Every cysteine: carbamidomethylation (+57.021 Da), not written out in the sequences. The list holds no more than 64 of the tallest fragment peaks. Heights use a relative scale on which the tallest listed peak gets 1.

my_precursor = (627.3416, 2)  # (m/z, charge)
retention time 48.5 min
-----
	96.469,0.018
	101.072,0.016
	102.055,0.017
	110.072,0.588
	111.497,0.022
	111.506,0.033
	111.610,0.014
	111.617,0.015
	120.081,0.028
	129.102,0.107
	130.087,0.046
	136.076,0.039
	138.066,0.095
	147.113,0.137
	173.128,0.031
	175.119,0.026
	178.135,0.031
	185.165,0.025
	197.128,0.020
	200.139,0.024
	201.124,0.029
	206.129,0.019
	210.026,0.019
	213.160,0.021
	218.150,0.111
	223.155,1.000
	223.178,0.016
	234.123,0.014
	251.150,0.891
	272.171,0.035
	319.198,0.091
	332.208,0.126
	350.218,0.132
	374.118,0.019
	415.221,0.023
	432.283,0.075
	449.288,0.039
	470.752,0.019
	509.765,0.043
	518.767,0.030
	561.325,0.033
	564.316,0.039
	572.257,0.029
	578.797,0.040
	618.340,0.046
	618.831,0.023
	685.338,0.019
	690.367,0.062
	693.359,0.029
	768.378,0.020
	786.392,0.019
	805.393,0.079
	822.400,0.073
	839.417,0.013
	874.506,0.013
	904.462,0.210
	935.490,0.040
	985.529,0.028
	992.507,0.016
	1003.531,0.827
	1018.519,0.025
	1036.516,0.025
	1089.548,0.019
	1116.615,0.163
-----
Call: HIVVDEELTAK
Confidence: very high
Alternatives: nothing close
Formula: C55H92N14O19 | Error: +1.9 ppm | Share of listed intensity explained: 88% | Bond coverage: 10 of 10
Labelled peaks: 102.055 -> imm(E), 110.072 -> imm(H), 129.102 -> y1-18, 130.087 -> y1-17, 147.113 -> y1, 185.165 -> internal-IV-28, 200.139 -> y2-18, 201.124 -> y2-17, 213.160 -> internal-IV, 218.150 -> y2, 223.155 -> a2, 251.150 -> b2, 319.198 -> y3, 332.208 -> b3-18, 350.218 -> b3, 374.118 -> internal-DEE, 415.221 -> internal-ELTA, 432.283 -> y4, 449.288 -> b4, 509.765 -> b9-18^2, 518.767 -> b9^2, 561.325 -> y5, 564.316 -> b5, 618.340 -> p-18^2, 618.831 -> p-17^2, 690.367 -> y6, 693.359 -> b6, 805.393 -> y7, 822.400 -> b7, 904.462 -> y8, 935.490 -> b8, 985.529 -> y9-18, 1003.531 -> y9, 1018.519 -> b9-18, 1089.548 -> b10-18, 1116.615 -> y10

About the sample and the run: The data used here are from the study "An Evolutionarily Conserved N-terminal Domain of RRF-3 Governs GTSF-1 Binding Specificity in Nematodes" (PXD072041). Organisms in this study: Caenorhabditis briggsae and Pristionchus pacificus. Experimental condition: material: whole animals (gravid adults); genotype: wild type; treatment: IgG control (rabbit IgG); time: adult; extract: immunoprecipitation. The peptides come from proteins digested with trypsin. Instrument and fragmentation method: Q Exactive Plus, HCD.